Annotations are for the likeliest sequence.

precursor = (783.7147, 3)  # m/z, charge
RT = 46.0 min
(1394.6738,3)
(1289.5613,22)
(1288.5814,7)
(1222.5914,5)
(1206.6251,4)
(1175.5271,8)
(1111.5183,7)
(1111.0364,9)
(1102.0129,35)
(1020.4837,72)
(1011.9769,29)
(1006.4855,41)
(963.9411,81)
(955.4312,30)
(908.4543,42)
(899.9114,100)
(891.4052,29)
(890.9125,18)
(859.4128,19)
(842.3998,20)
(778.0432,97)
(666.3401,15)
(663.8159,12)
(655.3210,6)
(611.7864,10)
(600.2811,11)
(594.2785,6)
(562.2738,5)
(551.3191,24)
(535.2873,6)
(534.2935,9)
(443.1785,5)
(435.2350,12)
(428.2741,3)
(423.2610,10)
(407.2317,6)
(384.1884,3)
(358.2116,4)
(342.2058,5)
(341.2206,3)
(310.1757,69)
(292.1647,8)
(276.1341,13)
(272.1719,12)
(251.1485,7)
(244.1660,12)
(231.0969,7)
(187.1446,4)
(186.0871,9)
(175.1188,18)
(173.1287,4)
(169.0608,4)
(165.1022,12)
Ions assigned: y2 at 310.1757, y3 at 423.2610, y4 at 551.3191, y5 at 666.3401, y17²⁺ at 1111.0364, b10²⁺ at 663.8159, b13²⁺ at 842.3998, b14²⁺ at 899.9114, b15²⁺ at 963.9411, b16²⁺ at 1020.4837, b17²⁺ at 1102.0129, y2-H2O at 292.1647, y4-NH3 at 534.2935, b6-NH3²⁺ at 384.1884, b14-H2O²⁺ at 890.9125, b14-NH3²⁺ at 891.4052, b15-NH3²⁺ at 955.4312, b16-NH3²⁺ at 1011.9769, prec-NH3³⁺ at 778.0432
Peptide call: QQERLEEREQDIEDQLYK (confidence 90%)
Modified residues: none; Precursor error: -0.9 ppm; Protein match: E3 ubiquitin-protein ligase TRIM8 (Trim8, Q99PJ2); Taxon: Mus musculus; Neutral mass: 2348.122 Da

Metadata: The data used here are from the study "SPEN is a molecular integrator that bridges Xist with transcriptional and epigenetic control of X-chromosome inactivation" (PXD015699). The sample was prepared from Mus musculus. Experimental condition: material: nuclear extract; extract: GFP-trap immunoprecipitate. Proteins were proteolysed with trypsin. How were the spectra acquired? On Q Exactive HF-X, using HCD.